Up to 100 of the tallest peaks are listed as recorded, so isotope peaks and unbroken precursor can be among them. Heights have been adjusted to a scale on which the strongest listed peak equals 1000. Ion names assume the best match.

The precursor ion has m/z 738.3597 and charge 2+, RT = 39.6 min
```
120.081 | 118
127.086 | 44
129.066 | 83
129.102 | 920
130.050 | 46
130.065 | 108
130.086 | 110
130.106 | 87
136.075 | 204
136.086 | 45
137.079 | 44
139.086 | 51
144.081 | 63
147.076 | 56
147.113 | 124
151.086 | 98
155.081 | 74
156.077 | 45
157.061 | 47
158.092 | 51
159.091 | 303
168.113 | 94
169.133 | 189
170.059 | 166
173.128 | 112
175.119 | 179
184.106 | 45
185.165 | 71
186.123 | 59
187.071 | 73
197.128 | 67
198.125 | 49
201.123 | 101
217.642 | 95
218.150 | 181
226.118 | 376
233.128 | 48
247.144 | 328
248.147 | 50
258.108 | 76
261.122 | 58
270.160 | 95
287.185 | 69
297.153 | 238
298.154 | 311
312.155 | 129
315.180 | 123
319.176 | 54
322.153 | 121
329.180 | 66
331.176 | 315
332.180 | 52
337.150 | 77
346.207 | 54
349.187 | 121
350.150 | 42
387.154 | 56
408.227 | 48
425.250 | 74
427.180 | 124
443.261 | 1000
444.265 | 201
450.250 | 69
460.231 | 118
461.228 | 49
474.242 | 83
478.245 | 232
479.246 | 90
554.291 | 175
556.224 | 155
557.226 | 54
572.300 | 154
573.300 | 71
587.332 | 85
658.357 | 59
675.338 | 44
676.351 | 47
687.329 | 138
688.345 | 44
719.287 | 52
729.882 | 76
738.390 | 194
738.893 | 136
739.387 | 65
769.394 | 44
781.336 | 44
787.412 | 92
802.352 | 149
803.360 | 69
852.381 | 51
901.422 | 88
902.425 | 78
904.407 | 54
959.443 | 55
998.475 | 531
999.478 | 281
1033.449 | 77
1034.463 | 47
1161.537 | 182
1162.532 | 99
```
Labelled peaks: 129.102 = y1-H2O+; 130.086 = y1-NH3+; 136.075 = imm. Y; 137.079 = imm. Y M+1; 147.113 = y1+; 159.091 = imm. W; 169.133 = int(PV-CO); 197.128 = int(PV); 198.125 = int(PQ-CO); 201.123 = y2-NH3+; 218.150 = y2+; 226.118 = int(PQ); 233.128 = int(YP-CO); 261.122 = int(YP); 287.185 = a2+; 297.153 = int(PQA); 298.154 = b2-NH3+; 312.155 = int(PVD); 315.180 = b2+; 322.153 = int(WY-CO); 329.180 = y3-NH3+; 346.207 = y3+; 350.150 = int(WY); 425.250 = y4-H2O+; 427.180 = int(PVDD); 443.261 = y4+; 444.265 = y4+ M+1; 450.250 = a3+; 460.231 = b3-H2O+; 478.245 = b3+; 479.246 = b3+ M+1; 554.291 = y5-H2O+; 556.224 = int(PVDDE); 557.226 = int(PVDDE) M+1; 572.300 = y5+; 573.300 = y5+ M+1; 687.329 = y6+; 802.352 = y7+; 803.360 = y7+ M+1; 901.422 = y8+; 902.425 = y8+ M+1; 904.407 = b7+; 998.475 = y9+; 999.478 = y9+ M+1; 1033.449 = b8+; 1161.537 = y10+; 1162.532 = y10+ M+1
Proposed peptide: KWYPVDDEPQAK - 0.99
Elemental formula: C68H98N16O21 | Calculated mass: 1474.7092 Da | Matched intensity: 65% | Bonds covered: 10 of 11 | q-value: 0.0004 | Protein: 60S ribosomal protein L6-B (ALT_8142, A0AAN4TDR9) | Protein positions: 26-37 | Cleavage: one end was not made by the enzyme | Residues the ladder does not order: K1-W2

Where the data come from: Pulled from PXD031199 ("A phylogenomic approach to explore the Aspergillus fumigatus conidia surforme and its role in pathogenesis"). Sample details: material: conidial surface peptides (trypsin shaving); medium: potato dextrose agar. The digesting enzyme was trypsin. MS used: Q Exactive HF.